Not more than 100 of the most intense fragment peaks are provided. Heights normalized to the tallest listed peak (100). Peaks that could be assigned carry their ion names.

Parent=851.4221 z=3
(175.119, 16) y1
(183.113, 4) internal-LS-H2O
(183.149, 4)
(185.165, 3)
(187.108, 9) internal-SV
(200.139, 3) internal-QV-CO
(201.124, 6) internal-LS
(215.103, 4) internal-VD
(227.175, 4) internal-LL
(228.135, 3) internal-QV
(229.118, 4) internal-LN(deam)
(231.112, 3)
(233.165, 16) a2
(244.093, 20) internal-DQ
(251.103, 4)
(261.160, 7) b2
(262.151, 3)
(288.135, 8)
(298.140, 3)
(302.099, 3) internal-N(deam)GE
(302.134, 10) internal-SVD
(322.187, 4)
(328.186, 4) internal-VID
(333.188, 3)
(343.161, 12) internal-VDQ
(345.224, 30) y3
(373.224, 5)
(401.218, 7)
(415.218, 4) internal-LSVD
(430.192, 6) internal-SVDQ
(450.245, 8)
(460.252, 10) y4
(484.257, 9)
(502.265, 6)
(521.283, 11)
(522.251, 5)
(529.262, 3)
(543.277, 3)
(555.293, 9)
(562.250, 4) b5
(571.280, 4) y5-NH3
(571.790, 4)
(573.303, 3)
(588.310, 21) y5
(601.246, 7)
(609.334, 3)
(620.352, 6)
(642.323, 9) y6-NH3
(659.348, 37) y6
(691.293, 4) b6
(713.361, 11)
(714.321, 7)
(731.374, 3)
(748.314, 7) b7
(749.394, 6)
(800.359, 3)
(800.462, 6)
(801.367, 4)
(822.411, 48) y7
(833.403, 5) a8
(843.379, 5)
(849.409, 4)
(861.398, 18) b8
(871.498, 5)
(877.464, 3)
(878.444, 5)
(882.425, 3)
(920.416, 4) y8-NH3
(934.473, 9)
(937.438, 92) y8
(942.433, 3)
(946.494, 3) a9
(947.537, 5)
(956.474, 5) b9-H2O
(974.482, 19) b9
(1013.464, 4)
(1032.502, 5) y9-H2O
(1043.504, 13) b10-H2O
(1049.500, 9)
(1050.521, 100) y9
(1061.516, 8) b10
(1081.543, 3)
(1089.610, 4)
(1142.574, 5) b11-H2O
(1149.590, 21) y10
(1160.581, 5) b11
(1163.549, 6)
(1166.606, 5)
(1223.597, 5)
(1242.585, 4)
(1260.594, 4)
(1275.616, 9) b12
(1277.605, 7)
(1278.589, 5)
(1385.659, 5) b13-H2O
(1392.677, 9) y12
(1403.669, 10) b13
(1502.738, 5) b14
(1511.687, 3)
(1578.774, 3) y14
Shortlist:
* FLN(deam)GEEGLLSVDQVIDYAQDGLR (confidence 0.95)
Modified residues: deamidation on N3
Monoisotopic mass: 2551.2442 Da
Bonds covered: 18 of 22
Organism: Cupriavidus necator

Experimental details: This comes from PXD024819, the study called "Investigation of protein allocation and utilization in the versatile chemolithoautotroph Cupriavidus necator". The sample comes from Cupriavidus necator H16. Experimental condition: strain: H16 (DSM 428); genome: GCA_000009285.2; material: whole cells; setting: chemostat steady state; medium: minimal medium, ammonium limitation (fructose carbon source); dilution rate: 0.25 per hour. The proteins had been digested by trypsin. Instrument used: Q Exactive HF. Fragmentation used: HCD.